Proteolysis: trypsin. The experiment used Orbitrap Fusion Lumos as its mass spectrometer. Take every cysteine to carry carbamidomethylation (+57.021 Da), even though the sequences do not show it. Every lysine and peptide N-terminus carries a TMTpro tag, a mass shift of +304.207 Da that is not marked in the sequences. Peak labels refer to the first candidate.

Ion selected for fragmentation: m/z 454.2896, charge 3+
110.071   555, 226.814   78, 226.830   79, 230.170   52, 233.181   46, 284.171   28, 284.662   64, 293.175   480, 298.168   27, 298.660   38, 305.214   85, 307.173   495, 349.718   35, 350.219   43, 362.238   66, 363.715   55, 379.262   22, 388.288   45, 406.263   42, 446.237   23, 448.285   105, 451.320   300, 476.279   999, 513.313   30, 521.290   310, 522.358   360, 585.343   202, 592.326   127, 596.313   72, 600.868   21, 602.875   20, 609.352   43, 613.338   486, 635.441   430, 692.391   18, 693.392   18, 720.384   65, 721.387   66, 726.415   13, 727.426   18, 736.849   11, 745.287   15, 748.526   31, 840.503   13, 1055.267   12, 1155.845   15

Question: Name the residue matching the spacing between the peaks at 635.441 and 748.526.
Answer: Spacing 113.085 -> leucine or isoleucine (L/I), residue mass 113.084.

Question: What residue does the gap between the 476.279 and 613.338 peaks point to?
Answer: Spacing 137.059 -> histidine (H), residue mass 137.059.

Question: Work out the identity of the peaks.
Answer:
| m/z | ion |
|---|---|
| 451.320 | y1 |
| 522.358 | y2 |
| 635.441 | y3 |
| 748.526 | y4 |
| 362.238 | b1 |
| 476.279 | b2 |
| 613.338 | b3 |
| 307.173 | b3^2 |
| 363.715 | b4^2 |
| 596.313 | b3-NH3 |
| 298.168 | b3-H2O^2 |
| 298.660 | b3-NH3^2 |
| 585.343 | a3 |
| 448.285 | precursor-H2O^3 |
| 110.071 | immonium H |
| 305.214 | cleaved tag |

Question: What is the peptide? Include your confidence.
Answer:
* GNHILAK (secure, 99%)

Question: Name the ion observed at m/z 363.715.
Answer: m/z 363.715 is due to b4^2, that is, the first 4 residues (GNHI), charge 2+.

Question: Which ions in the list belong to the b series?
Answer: b1, b2, b3 and b4.

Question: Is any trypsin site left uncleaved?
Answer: None were missed.